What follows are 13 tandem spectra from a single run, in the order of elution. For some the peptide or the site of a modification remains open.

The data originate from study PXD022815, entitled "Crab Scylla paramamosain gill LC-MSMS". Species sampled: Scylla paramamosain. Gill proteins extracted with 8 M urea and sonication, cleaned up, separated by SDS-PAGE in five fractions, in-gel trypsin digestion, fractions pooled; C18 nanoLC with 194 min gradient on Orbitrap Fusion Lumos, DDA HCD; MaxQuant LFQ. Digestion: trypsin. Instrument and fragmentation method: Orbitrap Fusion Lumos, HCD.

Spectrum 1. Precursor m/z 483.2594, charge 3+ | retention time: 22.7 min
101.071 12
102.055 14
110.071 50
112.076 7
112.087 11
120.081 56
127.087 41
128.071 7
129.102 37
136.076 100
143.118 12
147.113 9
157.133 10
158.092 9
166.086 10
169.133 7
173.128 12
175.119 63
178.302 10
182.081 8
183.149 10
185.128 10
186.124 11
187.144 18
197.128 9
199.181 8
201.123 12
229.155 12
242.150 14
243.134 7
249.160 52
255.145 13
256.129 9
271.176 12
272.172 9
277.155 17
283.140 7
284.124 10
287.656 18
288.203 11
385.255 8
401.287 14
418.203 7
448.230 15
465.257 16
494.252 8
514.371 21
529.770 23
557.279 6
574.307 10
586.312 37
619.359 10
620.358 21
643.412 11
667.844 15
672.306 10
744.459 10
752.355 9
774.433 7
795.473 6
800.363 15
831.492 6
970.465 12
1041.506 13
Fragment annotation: [(175.119, "y1"), (418.203, "y3"), (574.307, "y4"), (287.656, "y4^2"), (494.252, "y8^2"), (529.770, "y9^2"), (586.312, "y10^2"), (667.844, "y11^2"), (277.155, "b2"), (158.092, "y1-NH3"), (557.279, "y4-NH3"), (672.306, "y5-NH3"), (800.363, "y6-NH3"), (970.465, "y8-NH3"), (1041.506, "y9-NH3"), (249.160, "a2"), (242.150, "internal LAG"), (101.071, "immonium Q"), (102.055, "immonium E"), (112.087, "immonium R-NH3"), (136.076, "immonium Y")]
Candidate peptides:
- IYLAGLQDRNER	confident
Molecular formula: C62H102N20O20; Protein: Malic enzyme (O3P69_009374, A0AAW0SV84); Position in protein: 107-118; Measured neutral mass: 1446.756 Da

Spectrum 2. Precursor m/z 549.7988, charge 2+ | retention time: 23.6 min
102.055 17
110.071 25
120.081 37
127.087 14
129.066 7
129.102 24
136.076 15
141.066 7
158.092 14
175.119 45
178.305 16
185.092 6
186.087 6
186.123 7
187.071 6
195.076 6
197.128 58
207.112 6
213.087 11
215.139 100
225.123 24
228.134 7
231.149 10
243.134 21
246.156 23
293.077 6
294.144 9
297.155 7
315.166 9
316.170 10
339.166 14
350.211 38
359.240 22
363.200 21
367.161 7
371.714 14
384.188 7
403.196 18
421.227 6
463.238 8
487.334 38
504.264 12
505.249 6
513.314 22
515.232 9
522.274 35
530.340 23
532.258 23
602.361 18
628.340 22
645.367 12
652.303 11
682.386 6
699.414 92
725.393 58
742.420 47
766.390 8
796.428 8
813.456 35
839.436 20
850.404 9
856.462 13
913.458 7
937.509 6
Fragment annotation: [(175.119, "y1"), (246.156, "y2"), (359.240, "y3"), (530.340, "y4"), (645.367, "y5"), (742.420, "y6"), (371.714, "y6^2"), (856.462, "y7"), (243.134, "b2"), (158.092, "y1-NH3"), (513.314, "y4-NH3"), (628.340, "y5-NH3"), (725.393, "y6-NH3"), (363.200, "y6-NH3^2"), (839.436, "y7-NH3"), (225.123, "b2-H2O"), (339.166, "b3-H2O"), (102.055, "a1"), (215.139, "a2"), (185.092, "internal PD-CO"), (213.087, "internal PD"), (228.134, "internal LN"), (384.188, "internal PDK[Carbamyl]")]
Candidate peptides:
- ELNPDK[Carbamyl]LAR	fairly confident
Molecular formula: C46H79N15O16; Protein: Uncharacterized protein (O3P69_015246, A0AAW0T4L7); Position in protein: 161-169; Measured neutral mass: 1097.583 Da

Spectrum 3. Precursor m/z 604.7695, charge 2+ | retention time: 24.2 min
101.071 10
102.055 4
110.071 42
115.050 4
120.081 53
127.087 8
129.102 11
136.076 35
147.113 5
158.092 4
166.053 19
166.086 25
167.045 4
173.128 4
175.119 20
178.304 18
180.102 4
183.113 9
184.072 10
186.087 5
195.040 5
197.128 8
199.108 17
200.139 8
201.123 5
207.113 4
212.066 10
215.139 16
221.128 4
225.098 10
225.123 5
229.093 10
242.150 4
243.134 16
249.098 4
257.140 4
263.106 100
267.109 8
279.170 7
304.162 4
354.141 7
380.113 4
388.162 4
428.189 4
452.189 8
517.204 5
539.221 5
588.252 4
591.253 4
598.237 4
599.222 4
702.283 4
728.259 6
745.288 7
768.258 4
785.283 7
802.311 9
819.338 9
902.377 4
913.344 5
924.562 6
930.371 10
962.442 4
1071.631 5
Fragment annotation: [(166.086, "y1"), (279.170, "y2"), (229.093, "b2"), (745.288, "b6"), (802.311, "b7"), (930.371, "b8"), (962.442, "y8-H2O"), (212.066, "b2-NH3"), (598.237, "b5-H2O"), (599.222, "b5-NH3"), (728.259, "b6-NH3"), (785.283, "b7-NH3"), (913.344, "b8-NH3"), (902.377, "a8"), (354.141, "internal SHE"), (388.162, "internal YSH"), (452.189, "internal HEGQ"), (517.204, "internal YSHE"), (101.071, "immonium Q"), (102.055, "immonium E"), (110.071, "immonium H"), (120.081, "immonium F"), (136.076, "immonium Y")]
Candidate peptides:
- NNYSHEGQLF	confident
Molecular formula: C53H73N15O18; Measured neutral mass: 1207.524 Da

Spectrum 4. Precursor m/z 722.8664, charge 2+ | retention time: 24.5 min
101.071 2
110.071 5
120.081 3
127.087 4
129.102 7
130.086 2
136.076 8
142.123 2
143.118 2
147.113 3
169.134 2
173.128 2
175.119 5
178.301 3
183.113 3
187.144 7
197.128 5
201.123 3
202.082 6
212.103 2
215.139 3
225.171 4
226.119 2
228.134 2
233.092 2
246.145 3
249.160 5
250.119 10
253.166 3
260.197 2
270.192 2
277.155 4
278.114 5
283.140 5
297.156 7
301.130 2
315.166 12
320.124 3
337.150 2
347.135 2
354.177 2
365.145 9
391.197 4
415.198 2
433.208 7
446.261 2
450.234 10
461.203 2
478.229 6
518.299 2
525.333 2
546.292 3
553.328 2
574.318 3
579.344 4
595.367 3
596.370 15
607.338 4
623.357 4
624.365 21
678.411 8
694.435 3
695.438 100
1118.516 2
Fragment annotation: [(147.113, "y1"), (260.197, "y2"), (446.261, "y4"), (574.318, "y6"), (215.139, "b2"), (129.102, "y1-H2O"), (130.086, "y1-NH3"), (197.128, "b2-H2O"), (187.144, "a2")]
Candidate peptides:
- LTLNEDNAGAGEIK	leaning
Measured neutral mass: 1443.718 Da

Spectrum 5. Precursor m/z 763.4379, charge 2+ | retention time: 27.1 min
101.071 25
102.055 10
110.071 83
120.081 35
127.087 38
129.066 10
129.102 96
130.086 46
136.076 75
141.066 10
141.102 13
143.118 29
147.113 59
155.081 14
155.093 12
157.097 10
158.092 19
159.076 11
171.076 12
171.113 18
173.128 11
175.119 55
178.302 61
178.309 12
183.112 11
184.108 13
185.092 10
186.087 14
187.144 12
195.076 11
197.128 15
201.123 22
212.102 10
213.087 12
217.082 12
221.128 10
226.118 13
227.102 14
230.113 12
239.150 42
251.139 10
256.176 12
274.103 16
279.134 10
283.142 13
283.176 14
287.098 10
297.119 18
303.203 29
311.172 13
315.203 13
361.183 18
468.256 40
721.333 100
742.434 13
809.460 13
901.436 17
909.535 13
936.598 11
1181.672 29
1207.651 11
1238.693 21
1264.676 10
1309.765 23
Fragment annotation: [(147.113, "y1"), (303.203, "y3"), (256.176, "b2"), (468.256, "b4"), (809.460, "b7"), (129.102, "y1-H2O"), (130.086, "y1-NH3"), (239.150, "b2-NH3")]
Candidate peptides:
- VRPDK[Carbamyl]LGVVTDGVK	doubtful
Measured neutral mass: 1524.861 Da

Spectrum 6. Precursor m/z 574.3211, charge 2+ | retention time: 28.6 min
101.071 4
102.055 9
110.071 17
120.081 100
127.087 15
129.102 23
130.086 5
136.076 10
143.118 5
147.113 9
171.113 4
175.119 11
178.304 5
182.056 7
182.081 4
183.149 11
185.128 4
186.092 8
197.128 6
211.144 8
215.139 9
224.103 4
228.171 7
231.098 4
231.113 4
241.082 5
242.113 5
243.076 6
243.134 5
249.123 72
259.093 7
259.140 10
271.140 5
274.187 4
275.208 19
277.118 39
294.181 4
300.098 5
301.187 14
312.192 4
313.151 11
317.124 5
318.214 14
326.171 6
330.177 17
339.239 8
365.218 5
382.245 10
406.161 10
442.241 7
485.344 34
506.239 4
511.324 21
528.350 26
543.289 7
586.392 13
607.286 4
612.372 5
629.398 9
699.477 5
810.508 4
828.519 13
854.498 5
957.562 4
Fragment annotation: [(147.113, "y1"), (275.208, "y2"), (485.344, "y4"), (586.392, "y5"), (699.477, "y6"), (828.519, "y7"), (957.562, "y8"), (129.102, "y1-H2O"), (130.086, "y1-NH3"), (810.508, "y7-H2O"), (294.181, "internal LTP-H2O"), (312.192, "internal LTP"), (339.239, "internal PIK"), (102.055, "immonium E"), (120.081, "immonium F")]
Candidate peptides:
- [Carbamyl]-FEELTPIKK	tentative
- FEELTPIK[Carbamyl]K	doubtful
Protein: Glutathione S-transferase (O3P69_015241, A0AAW0T3I6); Position in protein: 187-195; Measured neutral mass: 1146.628 Da

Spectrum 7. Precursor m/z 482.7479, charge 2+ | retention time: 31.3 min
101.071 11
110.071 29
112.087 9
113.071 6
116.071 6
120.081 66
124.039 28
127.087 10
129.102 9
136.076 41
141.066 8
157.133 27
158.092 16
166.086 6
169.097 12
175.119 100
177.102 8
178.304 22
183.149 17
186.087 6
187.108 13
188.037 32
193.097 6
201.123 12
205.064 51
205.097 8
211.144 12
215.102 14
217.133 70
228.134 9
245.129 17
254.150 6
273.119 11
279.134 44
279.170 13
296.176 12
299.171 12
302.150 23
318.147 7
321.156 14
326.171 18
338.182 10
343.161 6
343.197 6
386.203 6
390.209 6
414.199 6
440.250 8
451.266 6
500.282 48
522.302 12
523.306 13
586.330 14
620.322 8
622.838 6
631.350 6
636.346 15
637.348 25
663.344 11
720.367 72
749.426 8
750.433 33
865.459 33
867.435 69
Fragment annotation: [(175.119, "y1"), (500.282, "y4"), (663.344, "y5"), (720.367, "y6"), (867.435, "y7"), (245.129, "b2"), (302.150, "b3"), (158.092, "y1-NH3"), (273.119, "y2-NH3"), (386.203, "y3-NH3"), (217.133, "a2"), (177.102, "internal FG-CO"), (183.149, "internal PL-CO"), (205.097, "internal FG"), (211.144, "internal PL"), (318.147, "internal GYP"), (326.171, "internal PLD"), (112.087, "immonium R-NH3"), (120.081, "immonium F"), (136.076, "immonium Y")]
Candidate peptides:
- PFGYPLDR	confident
Molecular formula: C46H65N11O12; Measured neutral mass: 963.481 Da

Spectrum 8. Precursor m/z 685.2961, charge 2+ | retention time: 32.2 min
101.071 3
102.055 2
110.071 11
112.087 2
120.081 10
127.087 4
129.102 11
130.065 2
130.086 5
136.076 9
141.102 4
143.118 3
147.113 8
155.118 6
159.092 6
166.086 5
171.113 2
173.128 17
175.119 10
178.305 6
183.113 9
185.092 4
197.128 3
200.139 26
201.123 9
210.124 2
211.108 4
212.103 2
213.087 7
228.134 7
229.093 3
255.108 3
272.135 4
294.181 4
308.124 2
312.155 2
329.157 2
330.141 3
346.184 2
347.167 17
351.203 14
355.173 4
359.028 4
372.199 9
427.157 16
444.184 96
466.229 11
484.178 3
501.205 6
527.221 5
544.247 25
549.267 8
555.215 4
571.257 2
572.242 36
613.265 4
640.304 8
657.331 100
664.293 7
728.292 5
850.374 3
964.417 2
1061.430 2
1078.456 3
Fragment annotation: [(147.113, "y1"), (294.181, "y2"), (351.203, "y3"), (466.229, "y4"), (613.265, "y5"), (728.292, "y6"), (228.134, "b2"), (129.102, "y1-H2O"), (130.086, "y1-NH3"), (549.267, "y5-CH4SO"), (664.293, "y6-CH4SO"), (850.374, "y7-CH4SO"), (964.417, "y8-CH4SO"), (1078.456, "y9-CH4SO"), (210.124, "b2-H2O"), (211.108, "b2-NH3"), (200.139, "a2"), (120.081, "immonium F"), (159.092, "immonium W")]
Candidate peptides:
- NLNNWDM[Oxidation]N[Deamidated]GFK	fairly confident
Molecular formula: C59H84N16O20S; Protein: RRM domain-containing protein (O3P69_016372, A0AAW0TDX0); Position in protein: 68-78; Measured neutral mass: 1368.578 Da

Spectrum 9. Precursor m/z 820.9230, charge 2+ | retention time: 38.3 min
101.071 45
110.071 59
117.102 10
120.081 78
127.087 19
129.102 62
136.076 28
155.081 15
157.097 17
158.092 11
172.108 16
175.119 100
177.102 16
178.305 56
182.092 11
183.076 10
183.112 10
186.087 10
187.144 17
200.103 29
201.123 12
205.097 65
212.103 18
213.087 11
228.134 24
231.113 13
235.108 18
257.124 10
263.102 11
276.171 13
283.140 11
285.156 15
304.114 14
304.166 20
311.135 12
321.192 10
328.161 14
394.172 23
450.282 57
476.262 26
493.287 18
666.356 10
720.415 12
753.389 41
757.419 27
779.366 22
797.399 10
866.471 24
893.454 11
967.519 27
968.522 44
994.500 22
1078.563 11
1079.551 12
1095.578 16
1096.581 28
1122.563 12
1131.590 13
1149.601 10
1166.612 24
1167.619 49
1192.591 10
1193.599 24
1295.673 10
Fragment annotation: no assignments
Candidate peptides: no confident match
Measured neutral mass: 1639.831 Da

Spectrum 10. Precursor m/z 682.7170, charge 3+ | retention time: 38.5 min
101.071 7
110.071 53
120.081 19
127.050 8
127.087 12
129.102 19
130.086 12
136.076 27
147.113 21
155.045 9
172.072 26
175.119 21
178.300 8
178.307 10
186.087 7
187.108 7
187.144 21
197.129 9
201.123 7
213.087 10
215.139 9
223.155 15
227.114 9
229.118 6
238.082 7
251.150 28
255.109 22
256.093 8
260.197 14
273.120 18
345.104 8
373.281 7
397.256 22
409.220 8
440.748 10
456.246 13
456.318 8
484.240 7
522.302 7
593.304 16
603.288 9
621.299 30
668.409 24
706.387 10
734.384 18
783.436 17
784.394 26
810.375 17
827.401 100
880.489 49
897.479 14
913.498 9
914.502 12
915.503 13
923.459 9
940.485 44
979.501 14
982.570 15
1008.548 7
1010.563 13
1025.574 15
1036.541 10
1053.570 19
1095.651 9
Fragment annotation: [(147.113, "y1"), (260.197, "y2"), (397.256, "y3"), (668.409, "y6"), (783.436, "y7"), (880.489, "y8"), (440.748, "y8^2"), (827.401, "b7"), (940.485, "b8"), (1053.570, "b9"), (129.102, "y1-H2O"), (130.086, "y1-NH3"), (810.375, "b7-NH3"), (923.459, "b8-NH3"), (1036.541, "b9-NH3"), (1025.574, "a9"), (201.123, "internal DL-CO"), (213.087, "internal PD"), (223.155, "internal LH-CO"), (229.118, "internal DL"), (251.150, "internal LH"), (409.220, "internal TGLH"), (484.240, "internal PDTGL"), (621.299, "internal PDTGLH"), (110.071, "immonium H")]
Candidate peptides:
- RPK[Carbamyl]EGTDLLLPDTGLHLK	fairly confident
Molecular formula: C90H152N26O28; Measured neutral mass: 2045.129 Da

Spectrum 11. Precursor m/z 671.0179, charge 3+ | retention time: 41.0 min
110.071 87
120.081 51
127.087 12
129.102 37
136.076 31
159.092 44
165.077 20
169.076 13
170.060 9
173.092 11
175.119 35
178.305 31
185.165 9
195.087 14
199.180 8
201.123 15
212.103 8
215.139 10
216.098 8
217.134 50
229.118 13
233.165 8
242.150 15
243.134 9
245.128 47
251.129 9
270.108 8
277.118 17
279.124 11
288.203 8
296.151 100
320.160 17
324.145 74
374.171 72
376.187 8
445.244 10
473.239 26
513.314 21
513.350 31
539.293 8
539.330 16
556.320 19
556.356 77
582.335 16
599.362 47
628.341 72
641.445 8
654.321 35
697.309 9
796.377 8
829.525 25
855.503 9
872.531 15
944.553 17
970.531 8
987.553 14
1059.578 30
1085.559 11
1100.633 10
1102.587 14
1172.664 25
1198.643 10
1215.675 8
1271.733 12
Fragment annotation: [(175.119, "y1"), (288.203, "y2"), (556.356, "y4"), (872.531, "y7"), (987.553, "y8"), (1102.587, "y9"), (1215.675, "y10"), (324.145, "b2"), (697.309, "b5"), (796.377, "b6"), (539.330, "y4-NH3"), (855.503, "y7-NH3"), (970.531, "y8-NH3"), (1085.559, "y9-NH3"), (1198.643, "y10-NH3"), (296.151, "a2"), (374.171, "internal PFE"), (376.187, "internal FEV"), (473.239, "internal PFEV"), (110.071, "immonium H"), (120.081, "immonium F"), (159.092, "immonium W")]
Candidate peptides:
- HWPFEVIDDSTKPK[Carbamyl]IR	fairly confident
Molecular formula: C92H139N25O26; Measured neutral mass: 2010.032 Da

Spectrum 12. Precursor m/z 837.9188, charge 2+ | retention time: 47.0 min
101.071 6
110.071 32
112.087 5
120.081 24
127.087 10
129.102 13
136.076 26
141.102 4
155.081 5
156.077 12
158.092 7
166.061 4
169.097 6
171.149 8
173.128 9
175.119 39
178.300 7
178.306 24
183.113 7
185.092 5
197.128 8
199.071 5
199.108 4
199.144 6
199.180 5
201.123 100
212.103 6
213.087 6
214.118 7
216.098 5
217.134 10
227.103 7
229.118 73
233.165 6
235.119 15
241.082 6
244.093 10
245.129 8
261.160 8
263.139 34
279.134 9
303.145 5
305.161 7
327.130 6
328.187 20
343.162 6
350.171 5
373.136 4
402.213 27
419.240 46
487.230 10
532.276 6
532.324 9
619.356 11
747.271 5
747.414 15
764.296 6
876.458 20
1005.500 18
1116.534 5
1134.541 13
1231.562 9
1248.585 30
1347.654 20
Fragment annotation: [(175.119, "y1"), (419.240, "y3"), (532.324, "y4"), (619.356, "y5"), (747.414, "y6"), (876.458, "y7"), (1005.500, "y8"), (1134.541, "y9"), (1248.585, "y10"), (1347.654, "y11"), (229.118, "b2"), (328.187, "b3"), (158.092, "y1-NH3"), (305.161, "y2-NH3"), (402.213, "y3-NH3"), (1116.534, "y9-H2O"), (1231.562, "y10-NH3"), (201.123, "a2"), (171.149, "internal VV-CO"), (199.144, "internal VV"), (214.118, "internal VN"), (216.098, "internal QS"), (217.134, "internal PF-CO"), (244.093, "internal NE"), (245.129, "internal PF"), (343.162, "internal VNE"), (373.136, "internal NEE"), (101.071, "immonium Q"), (112.087, "immonium R-NH3"), (120.081, "immonium F")]
Candidate peptides:
- DIVVNEEEQSLPFR	confident
Molecular formula: C73H115N19O26; Protein: Uncharacterized protein (O3P69_001928, A0AAW0V1G2); Position in protein: 97-110; Measured neutral mass: 1673.823 Da

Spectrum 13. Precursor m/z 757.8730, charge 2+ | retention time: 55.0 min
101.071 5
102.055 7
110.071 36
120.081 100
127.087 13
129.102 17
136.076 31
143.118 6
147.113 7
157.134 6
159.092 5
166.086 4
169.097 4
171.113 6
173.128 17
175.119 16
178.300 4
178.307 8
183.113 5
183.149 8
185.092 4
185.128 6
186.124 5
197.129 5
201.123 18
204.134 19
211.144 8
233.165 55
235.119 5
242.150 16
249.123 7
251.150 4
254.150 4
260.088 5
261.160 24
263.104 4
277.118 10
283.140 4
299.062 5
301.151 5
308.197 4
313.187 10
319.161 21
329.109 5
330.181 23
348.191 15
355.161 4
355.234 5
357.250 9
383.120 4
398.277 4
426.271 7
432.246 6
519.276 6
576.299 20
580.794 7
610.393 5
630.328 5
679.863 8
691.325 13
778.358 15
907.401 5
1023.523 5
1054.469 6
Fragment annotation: [(147.113, "y1"), (204.134, "y2"), (319.161, "y3"), (432.246, "y4"), (519.276, "y5"), (576.299, "y6"), (691.325, "y7"), (778.358, "y8"), (907.401, "y9"), (1054.469, "y10"), (261.160, "b2"), (348.191, "b3"), (129.102, "y1-H2O"), (186.124, "y2-H2O"), (301.151, "y3-H2O"), (330.181, "b3-H2O"), (233.165, "a2"), (173.128, "internal LS-CO"), (183.113, "internal LS-H2O"), (201.123, "internal LS"), (249.123, "internal FE-CO"), (260.088, "internal SN[Deamidated]G"), (277.118, "internal FE"), (102.055, "immonium E"), (120.081, "immonium F")]
Candidate peptides:
- FLSLFESN[Deamidated]GSIDGK	confident
Molecular formula: C68H103N15O24; Protein: EF-hand domain-containing protein (O3P69_014047, A0AAW0SU72); Position in protein: 197-210; Measured neutral mass: 1513.731 Da